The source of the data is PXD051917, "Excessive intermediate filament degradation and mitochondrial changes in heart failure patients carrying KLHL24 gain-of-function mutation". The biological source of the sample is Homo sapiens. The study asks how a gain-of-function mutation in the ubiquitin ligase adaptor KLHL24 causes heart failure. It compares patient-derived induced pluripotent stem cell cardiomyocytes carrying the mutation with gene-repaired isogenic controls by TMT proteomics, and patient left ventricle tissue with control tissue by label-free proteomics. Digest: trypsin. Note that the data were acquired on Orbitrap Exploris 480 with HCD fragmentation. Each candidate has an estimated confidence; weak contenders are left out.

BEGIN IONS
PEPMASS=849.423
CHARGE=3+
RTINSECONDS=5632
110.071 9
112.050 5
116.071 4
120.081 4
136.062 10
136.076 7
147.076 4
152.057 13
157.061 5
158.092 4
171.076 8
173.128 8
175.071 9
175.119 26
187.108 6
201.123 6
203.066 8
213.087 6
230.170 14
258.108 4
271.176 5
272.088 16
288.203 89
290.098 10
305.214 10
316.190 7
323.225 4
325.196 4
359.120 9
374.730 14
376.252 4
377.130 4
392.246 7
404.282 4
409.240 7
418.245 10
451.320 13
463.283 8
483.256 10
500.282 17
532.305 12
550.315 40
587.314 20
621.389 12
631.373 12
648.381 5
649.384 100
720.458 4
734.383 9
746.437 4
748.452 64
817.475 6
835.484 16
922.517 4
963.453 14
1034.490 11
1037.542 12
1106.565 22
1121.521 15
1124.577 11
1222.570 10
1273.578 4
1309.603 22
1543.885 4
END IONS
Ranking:
#1 [TMTpro]-SASVVSSDSISTSADNFSPDLR 99%
Theoretical neutral mass: 2545.2468 Da
Explained intensity: 80%
Bond coverage: 19 of 21
Observed mass: 2545.247 Da
Order not shown by the fragments: D15-N16, P19-D20
Peak assignments: 120.081 imm(F); 147.076 internal-SS-CO; 157.061 internal-SS-H2O; 158.092 y1-NH3; 173.128 internal-SI-CO; 175.071 internal-SS; 175.119 y1; 187.108 internal-SV; 201.123 internal-SI; 203.066 internal-SD; 213.087 internal-PD; 271.176 y2-NH3; 272.088 internal-SSD-H2O; 288.203 y2; 290.098 internal-SSD; 305.214 intact tag; 377.130 internal-SSDS; 392.246 b1; 463.283 b2; 483.256 y4-NH3; 500.282 y4; 532.305 b3-H2O; 550.315 b3; 587.314 y5; 621.389 a4; 631.373 b4-H2O; 649.384 b4; 720.458 a5; 734.383 y6; 748.452 b5; 817.475 b6-H2O; 835.484 b6; 922.517 b7; 963.453 y8; 1034.490 y9; 1037.542 b8; 1106.565 b9-H2O; 1121.521 y10; 1124.577 b9; 1222.570 y11; 1309.603 y12